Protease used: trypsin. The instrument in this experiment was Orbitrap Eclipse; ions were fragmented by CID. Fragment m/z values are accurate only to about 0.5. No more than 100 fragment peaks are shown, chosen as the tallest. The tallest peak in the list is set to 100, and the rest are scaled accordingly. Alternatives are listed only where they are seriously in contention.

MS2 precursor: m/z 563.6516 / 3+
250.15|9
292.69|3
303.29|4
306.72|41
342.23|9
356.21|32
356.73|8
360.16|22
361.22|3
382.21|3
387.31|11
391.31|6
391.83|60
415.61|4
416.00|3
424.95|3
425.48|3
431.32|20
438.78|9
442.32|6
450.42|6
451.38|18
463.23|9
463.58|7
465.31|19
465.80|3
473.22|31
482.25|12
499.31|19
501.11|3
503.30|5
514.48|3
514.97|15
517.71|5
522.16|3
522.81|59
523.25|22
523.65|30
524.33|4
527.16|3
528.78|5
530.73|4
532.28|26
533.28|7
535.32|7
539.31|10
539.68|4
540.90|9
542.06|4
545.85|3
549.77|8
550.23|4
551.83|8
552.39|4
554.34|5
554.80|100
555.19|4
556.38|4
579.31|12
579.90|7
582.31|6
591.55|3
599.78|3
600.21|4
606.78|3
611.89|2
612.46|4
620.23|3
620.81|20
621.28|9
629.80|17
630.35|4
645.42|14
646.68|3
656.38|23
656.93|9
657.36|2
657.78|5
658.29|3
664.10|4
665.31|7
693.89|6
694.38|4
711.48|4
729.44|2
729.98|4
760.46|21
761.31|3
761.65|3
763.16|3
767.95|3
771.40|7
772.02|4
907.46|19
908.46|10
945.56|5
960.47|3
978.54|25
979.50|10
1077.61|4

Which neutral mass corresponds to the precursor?
The expression (m/z − 1.00728) × 3 evaluates to 1687.933 Da.

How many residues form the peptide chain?
Its length is 14 residues.

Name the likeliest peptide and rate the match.
(tmtpro)-GHLVAFDLTAGAGR
How sure: 0.99
Competing matches: none

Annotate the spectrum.
303.29 (y3), 360.16 (y4), 431.32 (y5), 532.28 (y6), 645.42 (y7), 760.46 (y8), 907.46 (y9), 978.54 (y10), 1077.61 (y11), 539.31 (y11++), 499.31 (b2), 250.15 (b2++), 612.46 (b3), 306.72 (b3++), 711.48 (b4), 356.21 (b4++), 391.83 (b5++), 465.31 (b6++), 522.81 (b7++), 579.31 (b8++), 629.80 (b9++), 693.89 (b11++), 729.44 (b12++), 342.23 (y4-H2O), 361.22 (y4 isotope), 533.28 (y6 isotope), 761.31 (y8 isotope), 908.46 (y9 isotope), 979.50 (y10 isotope)

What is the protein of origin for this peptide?
Deferrochelatase (KY5_3984, A0A291QBJ7), residues 75 to 88.